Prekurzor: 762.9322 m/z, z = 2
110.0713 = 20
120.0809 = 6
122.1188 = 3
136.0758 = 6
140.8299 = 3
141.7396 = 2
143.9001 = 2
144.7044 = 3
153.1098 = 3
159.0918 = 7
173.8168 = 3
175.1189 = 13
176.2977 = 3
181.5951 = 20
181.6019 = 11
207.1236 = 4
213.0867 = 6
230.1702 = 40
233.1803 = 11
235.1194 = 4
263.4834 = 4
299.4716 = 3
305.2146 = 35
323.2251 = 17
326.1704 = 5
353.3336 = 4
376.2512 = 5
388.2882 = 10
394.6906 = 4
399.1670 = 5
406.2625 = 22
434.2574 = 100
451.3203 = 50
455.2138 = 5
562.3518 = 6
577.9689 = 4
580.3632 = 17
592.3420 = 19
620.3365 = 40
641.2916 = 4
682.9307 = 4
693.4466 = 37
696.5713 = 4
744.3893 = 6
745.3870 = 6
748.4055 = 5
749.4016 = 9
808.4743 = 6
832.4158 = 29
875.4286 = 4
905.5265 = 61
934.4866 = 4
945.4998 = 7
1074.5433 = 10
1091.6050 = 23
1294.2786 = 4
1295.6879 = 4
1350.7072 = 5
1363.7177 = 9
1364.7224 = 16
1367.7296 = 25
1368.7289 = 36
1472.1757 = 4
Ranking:
* [+304.2071]-EWPDLEK[+304.2071] (very high)
Calculated monoisotopic mass: 1523.8481 Da; Precursor error: +1.2 ppm; Matched intensity: 58%; Organism: Mus musculus; Precursor neutral mass: 1523.850 Da; Stretches of unproven order: none
Labelled peaks:
* 451.32 = y1
* 580.36 = y2
* 693.45 = y3
* 808.47 = y4
* 905.53 = y5
* 1091.61 = y6
* 434.26 = b1
* 620.34 = b2
* 832.42 = b4
* 945.50 = b5
* 1074.54 = b6
* 562.35 = y2-H2O
* 406.26 = a1
* 592.34 = a2
* 213.09 = int PD
* 326.17 = int PDL
* 399.17 = int WPD
* 455.21 = int PDLE
* 159.09 = Imm-W
* 305.21 = cleaved tag

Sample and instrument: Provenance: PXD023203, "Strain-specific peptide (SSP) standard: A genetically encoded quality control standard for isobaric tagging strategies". This one is from Mus musculus. Experimental condition: material: liver; mixed channels: liver from 8 mouse strains (129S1/SvImJ, A/J, C57BL/6J, CAST/EiJ, NOD/ShiLtJ, NZO/HlLtJ, PWK/PhJ, WSB/EiJ). Proteins were cut into peptides with trypsin. Peptides were fragmented with HCD and the spectra were recorded on Orbitrap Eclipse.